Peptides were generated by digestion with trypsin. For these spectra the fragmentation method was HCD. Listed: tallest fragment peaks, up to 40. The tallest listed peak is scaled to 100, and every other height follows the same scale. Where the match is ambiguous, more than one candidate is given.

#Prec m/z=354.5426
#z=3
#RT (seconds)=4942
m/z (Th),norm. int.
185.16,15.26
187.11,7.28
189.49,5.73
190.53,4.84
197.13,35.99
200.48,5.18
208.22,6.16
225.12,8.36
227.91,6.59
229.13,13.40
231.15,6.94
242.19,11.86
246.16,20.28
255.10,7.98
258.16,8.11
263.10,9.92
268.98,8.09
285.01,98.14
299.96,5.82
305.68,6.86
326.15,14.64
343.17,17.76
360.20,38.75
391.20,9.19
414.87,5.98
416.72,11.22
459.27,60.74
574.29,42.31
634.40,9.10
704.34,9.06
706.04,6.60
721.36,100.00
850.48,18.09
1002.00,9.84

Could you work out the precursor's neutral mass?
1060.606 Da, obtained as 3 × (m/z − 1.00728).

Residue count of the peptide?
The peptide has 9 residues.

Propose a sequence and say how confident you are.
VLKFDVNAR
Assignment confidence: very strong, 99%
Close rivals: -

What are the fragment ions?
mz,ion
185.16,a2
229.13,y2-NH3
242.19,internal-LK
246.16,y2
263.10,internal-FD
343.17,y3-NH3
360.20,y3
391.20,internal-KFD
416.72,y7-NH3++
459.27,y4
574.29,y5
704.34,y6-NH3
721.36,y6

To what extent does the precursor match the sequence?
Error +2.9 ppm vs. calculated m/z 354.5416.

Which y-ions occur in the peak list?
y2, y3, y4, y5 and y6.

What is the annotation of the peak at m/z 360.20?
You are looking at y3 at m/z 360.20, which corresponds to the last 3 residues (NAR), charge 1+.

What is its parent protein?
30S ribosomal protein S1 (rpsA, Q8KFN4), residues 410 to 418.